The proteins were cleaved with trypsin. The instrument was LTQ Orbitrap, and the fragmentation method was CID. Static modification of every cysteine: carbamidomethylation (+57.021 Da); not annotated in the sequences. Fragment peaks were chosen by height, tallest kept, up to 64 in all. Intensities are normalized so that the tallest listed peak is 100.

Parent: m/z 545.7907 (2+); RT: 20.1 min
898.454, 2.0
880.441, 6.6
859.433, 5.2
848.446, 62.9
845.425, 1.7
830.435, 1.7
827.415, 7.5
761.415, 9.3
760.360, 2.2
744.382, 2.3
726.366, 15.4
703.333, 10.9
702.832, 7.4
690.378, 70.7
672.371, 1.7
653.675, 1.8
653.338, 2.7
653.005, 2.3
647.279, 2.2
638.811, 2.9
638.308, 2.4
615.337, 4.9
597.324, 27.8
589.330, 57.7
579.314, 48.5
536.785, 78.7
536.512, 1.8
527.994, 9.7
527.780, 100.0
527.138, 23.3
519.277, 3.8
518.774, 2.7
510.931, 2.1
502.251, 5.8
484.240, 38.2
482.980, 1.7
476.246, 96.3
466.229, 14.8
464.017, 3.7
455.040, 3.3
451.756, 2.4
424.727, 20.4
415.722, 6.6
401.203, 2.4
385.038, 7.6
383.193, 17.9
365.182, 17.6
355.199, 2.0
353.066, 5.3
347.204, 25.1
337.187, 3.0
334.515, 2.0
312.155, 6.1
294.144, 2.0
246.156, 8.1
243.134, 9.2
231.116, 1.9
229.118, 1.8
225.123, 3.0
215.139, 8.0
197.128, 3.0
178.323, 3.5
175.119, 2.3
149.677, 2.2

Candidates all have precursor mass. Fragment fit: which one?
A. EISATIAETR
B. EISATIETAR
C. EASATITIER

Answer: B

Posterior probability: 0.99
Peak assignments: y1 = 175.119, a2 = 215.139, b2-H2O = 225.123, b2 = 243.134, y2 = 246.156, b3-H2O = 312.155, y3 = 347.204, b4-H2O = 383.193, b4 = 401.203, y8-H2O²⁺ = 415.722, y8²⁺ = 424.727, y4 = 476.246, b5-H2O = 484.240, b5 = 502.251, parent-H2O²⁺ = 536.785, y5 = 589.330, b6-H2O = 597.324, b6 = 615.337, y6-H2O = 672.371, y6 = 690.378, b7-H2O = 726.366, b7 = 744.382, y7 = 761.415, b8-H2O = 827.415, y8-H2O = 830.435, b8 = 845.425, y8 = 848.446, b9-H2O = 898.454